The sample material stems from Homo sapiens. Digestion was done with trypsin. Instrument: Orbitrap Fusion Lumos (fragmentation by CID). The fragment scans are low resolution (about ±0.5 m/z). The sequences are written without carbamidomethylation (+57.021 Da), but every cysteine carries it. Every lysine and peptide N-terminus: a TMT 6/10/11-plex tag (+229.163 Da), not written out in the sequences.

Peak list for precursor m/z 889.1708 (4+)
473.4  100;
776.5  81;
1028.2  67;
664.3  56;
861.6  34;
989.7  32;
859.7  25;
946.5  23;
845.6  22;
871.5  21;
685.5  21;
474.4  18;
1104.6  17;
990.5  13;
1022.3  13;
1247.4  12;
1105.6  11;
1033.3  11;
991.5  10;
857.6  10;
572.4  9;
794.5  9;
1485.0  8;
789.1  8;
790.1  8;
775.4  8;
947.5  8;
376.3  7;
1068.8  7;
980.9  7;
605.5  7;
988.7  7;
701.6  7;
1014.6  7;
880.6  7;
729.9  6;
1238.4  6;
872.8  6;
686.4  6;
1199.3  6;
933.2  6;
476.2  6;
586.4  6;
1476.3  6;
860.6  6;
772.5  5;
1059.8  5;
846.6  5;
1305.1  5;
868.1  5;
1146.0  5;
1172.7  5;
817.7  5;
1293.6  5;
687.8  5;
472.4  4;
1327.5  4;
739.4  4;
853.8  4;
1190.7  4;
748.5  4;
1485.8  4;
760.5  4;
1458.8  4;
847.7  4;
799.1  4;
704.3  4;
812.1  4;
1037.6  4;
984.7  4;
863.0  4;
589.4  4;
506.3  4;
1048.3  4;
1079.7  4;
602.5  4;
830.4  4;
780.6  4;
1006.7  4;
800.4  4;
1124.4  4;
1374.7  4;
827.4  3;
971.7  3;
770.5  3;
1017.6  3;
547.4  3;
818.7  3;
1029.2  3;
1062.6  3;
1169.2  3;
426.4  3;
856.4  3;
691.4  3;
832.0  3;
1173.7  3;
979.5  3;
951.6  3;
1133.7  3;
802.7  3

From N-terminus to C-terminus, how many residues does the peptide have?
Residues: 29.

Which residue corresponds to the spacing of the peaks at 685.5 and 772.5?
Gap of 87.0 observed, consistent with residue mass 87.0 for serine (S).

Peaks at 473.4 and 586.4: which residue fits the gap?
That is a gap of 113.0, so it matches leucine or isoleucine (L/I) (residue mass 113.1).

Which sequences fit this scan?
ENVISSSPEDSGM[Oxidation]GNDISAEDICAEDIPK - near certain, 99%

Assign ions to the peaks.
y1	376.3
y2	473.4
y3	586.4
y12^2	789.1
y13^2	845.6
y16^2	988.7
b3	572.4
b4	685.5
b5	772.5
b7	946.5
b9	1172.7
b11	1374.7
b17^2	989.7
b18^2	1033.3
b26^2	1485.0
b22^2 or y21-18^2	1247.4
y2+i	474.4
b4+i	686.4
b7+i	947.5
b9+i	1173.7